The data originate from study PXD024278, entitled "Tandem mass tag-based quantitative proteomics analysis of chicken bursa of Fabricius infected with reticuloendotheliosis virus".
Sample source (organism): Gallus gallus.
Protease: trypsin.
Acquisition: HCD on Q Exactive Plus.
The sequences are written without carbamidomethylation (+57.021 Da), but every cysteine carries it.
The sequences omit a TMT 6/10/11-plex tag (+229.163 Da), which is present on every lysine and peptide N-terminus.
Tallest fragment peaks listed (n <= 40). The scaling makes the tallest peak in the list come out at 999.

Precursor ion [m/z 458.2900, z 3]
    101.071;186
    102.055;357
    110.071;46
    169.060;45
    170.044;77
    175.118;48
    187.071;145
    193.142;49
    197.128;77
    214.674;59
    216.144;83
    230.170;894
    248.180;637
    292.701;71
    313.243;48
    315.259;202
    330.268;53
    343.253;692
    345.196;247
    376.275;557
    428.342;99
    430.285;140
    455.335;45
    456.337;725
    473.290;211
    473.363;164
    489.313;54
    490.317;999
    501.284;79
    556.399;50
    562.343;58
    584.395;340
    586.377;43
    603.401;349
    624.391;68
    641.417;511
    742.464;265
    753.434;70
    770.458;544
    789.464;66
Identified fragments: 490.317 is y2 | 230.170 is tag ion | 456.337 is b2 | 343.253 is b1 | 376.275 is y1 | 770.458 is b5 | 641.417 is b4 | 102.055 is E immonium | 603.401 is y3 | 584.395 is b3 | 742.464 is a5 | 473.290 is y2-NH3 | 315.259 is a1 | 101.071 is Q immonium | 187.071 is internal GE | 428.342 is a2 | 753.434 is b5-NH3 | 624.391 is b4-NH3 | 789.464 is y5 | 556.399 is a3 | 169.060 is internal GE-H2O | 586.377 is y3-NH3
Possible identities:
1. LIQGELNK (99%)
Modified residues: only the fixed ones
Calculated mass: 1371.8491 Da
Precursor mass error: -0.7 ppm
Intensity explained: 78%
Backbone bonds with an ion: 7 of 7
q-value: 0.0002
Source protein: Hydroxysteroid dehydrogenase-like protein 2 (HSDL2, A0A8V0XTZ1)
Precursor neutral mass: 1371.848 Da
Order taken from the database: none